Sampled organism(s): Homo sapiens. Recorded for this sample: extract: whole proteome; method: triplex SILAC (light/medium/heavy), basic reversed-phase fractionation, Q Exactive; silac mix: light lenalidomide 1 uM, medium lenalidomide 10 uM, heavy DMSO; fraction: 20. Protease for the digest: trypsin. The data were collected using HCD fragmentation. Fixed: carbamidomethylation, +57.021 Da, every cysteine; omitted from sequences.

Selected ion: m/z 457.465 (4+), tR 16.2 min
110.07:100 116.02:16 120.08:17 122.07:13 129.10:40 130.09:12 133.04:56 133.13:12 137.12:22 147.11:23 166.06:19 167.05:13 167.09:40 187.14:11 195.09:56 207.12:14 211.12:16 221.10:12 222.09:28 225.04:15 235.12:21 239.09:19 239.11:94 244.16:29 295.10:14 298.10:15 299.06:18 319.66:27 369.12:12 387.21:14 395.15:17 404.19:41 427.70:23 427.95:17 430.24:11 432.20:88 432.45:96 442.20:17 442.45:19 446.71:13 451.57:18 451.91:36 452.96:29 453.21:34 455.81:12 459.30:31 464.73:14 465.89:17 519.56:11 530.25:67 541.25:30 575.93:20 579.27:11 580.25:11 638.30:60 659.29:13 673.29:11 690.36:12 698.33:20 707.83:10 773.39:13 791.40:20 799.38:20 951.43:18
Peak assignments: imm(H) 110.07 | y14++++ M+1 432.45 | b2+ 239.11 | y14++++ 432.20 | y13+++ 530.25 | y5+ 638.30 | imm(C(cam)) 133.04 | y3+ 404.19 | y1-H2O+ 129.10 | precursor-NH3++++ 453.21 | y4+ 541.25 | y2+ 244.16 | precursor-H2O++++ 452.96 | y5++ 319.66 | y1+ 147.11 | y14+++ 575.93 | int CPH 395.15 | a2+ 211.12 | b8++ 464.73 | b2-H2O+ 221.10 | y1-NH3+ 130.09 | y9++ 580.25 | int SSVR 430.24 | y11++ 707.83
First choice: THSSVRPYTCPHCPK, probability 0.99
Modifications: only the fixed ones
Formula: C77H119N25O23S2
Intensity explained: 56%
Bond coverage: 10 of 14
Protein's organism: Homo sapiens
Neutral mass: 1825.831 Da
Order not shown by the fragments: V5-R6, P7-Y8, T9-C10